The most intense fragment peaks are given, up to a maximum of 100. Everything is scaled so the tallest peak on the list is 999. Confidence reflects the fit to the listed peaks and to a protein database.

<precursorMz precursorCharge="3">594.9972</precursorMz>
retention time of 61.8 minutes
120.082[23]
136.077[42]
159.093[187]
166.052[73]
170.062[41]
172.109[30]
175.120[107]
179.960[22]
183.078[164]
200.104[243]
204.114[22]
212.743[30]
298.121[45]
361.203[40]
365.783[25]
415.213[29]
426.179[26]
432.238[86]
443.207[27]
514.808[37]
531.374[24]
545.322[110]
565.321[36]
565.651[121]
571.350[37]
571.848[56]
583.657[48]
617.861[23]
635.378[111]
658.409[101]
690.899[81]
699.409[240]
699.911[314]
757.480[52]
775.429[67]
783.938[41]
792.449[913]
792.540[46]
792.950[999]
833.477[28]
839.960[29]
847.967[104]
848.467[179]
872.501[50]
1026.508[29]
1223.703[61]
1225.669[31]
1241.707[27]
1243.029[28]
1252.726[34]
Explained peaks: y_1 +R at 175.120, y_2 +W at 361.203, y_3 +A at 432.238, y_4 +L at 545.322, y_5 +L at 658.409, y_6 +V at 757.480, y_7 +D at 872.501, y_8²⁺ +R at 514.808, y_9²⁺ +L at 571.350, y_10²⁺ +Q at 635.378, y_11²⁺ +Q at 699.409, y_12²⁺ +W at 792.449, b_2 +AQ at 200.104, b_8 at 1026.508, y_3-NH3 at 415.213, y_10-NH3 at 1252.726, y_11-NH3²⁺ at 690.899, y_12-NH3²⁺ at 783.938, y_13-NH3²⁺ at 847.967, b_2-NH3 at 183.078, a_2 at 172.109, internal-QWQ at 443.207, imm W at 159.093, y_11²⁺ M+1 at 699.911, y_12²⁺ M+1 at 792.950, y_13-NH3²⁺ M+1 at 848.467
Possible identities:
1. AQWQQLRDVLLAWR - very strong, 99%
Theoretical neutral mass: 1781.9689 Da
Mass error: +0.5 ppm
Share of listed intensity explained: 82%
Bonds covered: 12 of 13
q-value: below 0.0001
From protein: Eukaryotic translation initiation factor 3 subunit M (LOC113508254, A0A7E5X1G5)
Position in protein: 346-359
Species: Trichoplusia ni
Measured neutral mass: 1781.970 Da

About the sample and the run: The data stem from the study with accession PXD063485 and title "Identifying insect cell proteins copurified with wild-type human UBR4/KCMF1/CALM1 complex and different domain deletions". Material from Trichoplusia ni was analysed. Recorded for this sample: strain: High Five cells; material: purified recombinant human UBR4/KCMF1/CALM1 complex with copurified insect proteins; extract: HisTrap affinity and size-exclusion purification. For digestion, trypsin was used. Instrument = Orbitrap Exploris 480; fragmentation = HCD.